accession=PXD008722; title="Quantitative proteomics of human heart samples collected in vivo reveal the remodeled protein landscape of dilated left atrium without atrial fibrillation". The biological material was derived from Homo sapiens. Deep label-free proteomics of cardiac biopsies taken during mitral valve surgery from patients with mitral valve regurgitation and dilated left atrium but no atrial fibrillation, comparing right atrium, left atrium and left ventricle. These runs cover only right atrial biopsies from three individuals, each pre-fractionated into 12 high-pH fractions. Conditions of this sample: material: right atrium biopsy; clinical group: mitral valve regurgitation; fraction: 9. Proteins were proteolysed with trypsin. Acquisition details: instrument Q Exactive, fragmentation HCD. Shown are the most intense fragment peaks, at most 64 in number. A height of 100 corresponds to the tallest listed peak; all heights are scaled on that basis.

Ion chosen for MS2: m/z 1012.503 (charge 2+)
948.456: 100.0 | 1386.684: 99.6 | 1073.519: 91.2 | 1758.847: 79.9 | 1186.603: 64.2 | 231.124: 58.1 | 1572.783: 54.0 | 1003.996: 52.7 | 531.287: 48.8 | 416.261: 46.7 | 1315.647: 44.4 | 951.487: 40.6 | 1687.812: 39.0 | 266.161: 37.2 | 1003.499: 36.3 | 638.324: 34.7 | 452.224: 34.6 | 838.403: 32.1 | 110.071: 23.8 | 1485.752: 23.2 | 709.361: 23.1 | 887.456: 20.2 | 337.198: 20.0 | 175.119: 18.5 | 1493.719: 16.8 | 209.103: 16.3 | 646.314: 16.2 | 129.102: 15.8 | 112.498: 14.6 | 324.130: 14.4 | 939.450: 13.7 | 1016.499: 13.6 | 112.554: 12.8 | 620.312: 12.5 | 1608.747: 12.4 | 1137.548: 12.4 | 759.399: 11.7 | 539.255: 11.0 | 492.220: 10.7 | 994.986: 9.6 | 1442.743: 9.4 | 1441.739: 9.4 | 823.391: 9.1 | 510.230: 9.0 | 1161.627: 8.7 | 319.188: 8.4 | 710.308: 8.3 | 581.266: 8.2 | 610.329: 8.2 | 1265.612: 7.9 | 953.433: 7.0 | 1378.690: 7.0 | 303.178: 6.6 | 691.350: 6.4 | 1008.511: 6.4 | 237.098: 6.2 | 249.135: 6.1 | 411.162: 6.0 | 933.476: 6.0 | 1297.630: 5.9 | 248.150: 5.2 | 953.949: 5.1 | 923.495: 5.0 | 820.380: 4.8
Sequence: KHADSVAELGEQIDS(fo)LQR [90%]
PTMs: formylation on S15
Chemical formula: C84H138N26O32
Monoisotopic mass: 2022.9970 Da
Source protein: Myosin-4 (MYH4, Q9Y623)
Residues: 1199-1216
Taxon: Homo sapiens
Neutral mass: 2022.991 Da
Explained peaks: {"y17++": 948.456, "y12": 1386.684, "y9": 1073.519, "y16": 1758.847, "y10": 1186.603, "y14": 1572.783, "precursor-NH3++": 1003.996, "y4": 531.287, "y3": 416.261, "y11": 1315.647, "b9": 951.487, "y15": 1687.812, "b2": 266.161, "precursor-H2O++": 1003.499, "b6": 638.324, "b4": 452.224, "b8": 838.403, "imm. H": 110.071, "y13": 1485.752, "b7": 709.361, "y7": 887.456, "b3": 337.198, "y1": 175.119, "b14": 1493.719, "internal HA": 209.103, "y5": 646.314, "internal HAD": 324.130, "y17-H2O++": 939.450, "y8": 1016.499, "b6-H2O": 620.312, "b15": 1608.747, "b11": 1137.548, "y6": 759.399, "b5": 539.255, "b3-H2O": 319.188, "a6": 610.329, "b12": 1265.612, "b13": 1378.690, "y2": 303.178, "b7-H2O": 691.350, "b10": 1008.511, "b2-NH3": 249.135, "internal HADS": 411.162, "b9-H2O": 933.476, "y11-H2O": 1297.630, "b2-H2O": 248.150, "a9": 923.495}